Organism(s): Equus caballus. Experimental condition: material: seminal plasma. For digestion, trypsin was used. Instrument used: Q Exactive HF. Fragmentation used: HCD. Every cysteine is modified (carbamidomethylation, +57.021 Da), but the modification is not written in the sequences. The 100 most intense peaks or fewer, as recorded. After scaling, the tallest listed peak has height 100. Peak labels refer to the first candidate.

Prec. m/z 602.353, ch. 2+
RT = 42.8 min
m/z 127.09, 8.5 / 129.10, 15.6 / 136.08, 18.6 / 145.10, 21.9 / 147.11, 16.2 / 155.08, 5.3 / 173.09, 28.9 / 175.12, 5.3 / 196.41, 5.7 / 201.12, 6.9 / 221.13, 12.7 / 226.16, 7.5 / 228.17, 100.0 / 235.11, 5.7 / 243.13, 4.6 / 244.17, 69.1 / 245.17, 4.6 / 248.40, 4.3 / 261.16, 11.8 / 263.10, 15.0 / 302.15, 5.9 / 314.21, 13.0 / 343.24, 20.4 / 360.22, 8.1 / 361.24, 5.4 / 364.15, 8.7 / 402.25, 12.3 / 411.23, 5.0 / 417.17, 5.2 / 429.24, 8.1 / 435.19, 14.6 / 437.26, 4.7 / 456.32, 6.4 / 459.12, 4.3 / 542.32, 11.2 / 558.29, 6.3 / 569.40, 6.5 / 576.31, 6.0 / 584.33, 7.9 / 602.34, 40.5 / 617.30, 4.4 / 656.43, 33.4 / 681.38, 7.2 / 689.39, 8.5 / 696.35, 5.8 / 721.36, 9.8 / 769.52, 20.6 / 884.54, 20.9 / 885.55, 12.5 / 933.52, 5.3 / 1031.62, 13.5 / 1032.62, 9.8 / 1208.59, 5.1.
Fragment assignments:
* 147.11 = y1
* 244.17 = y2
* 343.24 = y3
* 456.32 = y4
* 569.40 = y5
* 656.43 = y6
* 769.52 = y7
* 884.54 = y8
* 1031.62 = y9
* 173.09 = b2
* 435.19 = b4
* 129.10 = y1-H2O
* 226.16 = y2-H2O
* 155.08 = b2-H2O
* 302.15 = b3-H2O
* 417.17 = b4-H2O
* 617.30 = b6-H2O
* 145.10 = a2
* 201.12 = int IS
* 235.11 = int FD-CO
* 263.10 = int FD
* 314.21 = int ISL
* 364.15 = int TFD
* 245.17 = y2 M+1
* 1032.62 = y9 M+1
First choice: ATFDISLIVPK, 99%
Theoretical neutral mass: 1202.6911 Da
Protein: Aminopeptidase (NPEPPS, A0A5F5PJE0)
Residues: 240-250
Species: Equus caballus
Measured neutral mass: 1202.691 Da
Order not fixed by the main ion series: A1-T2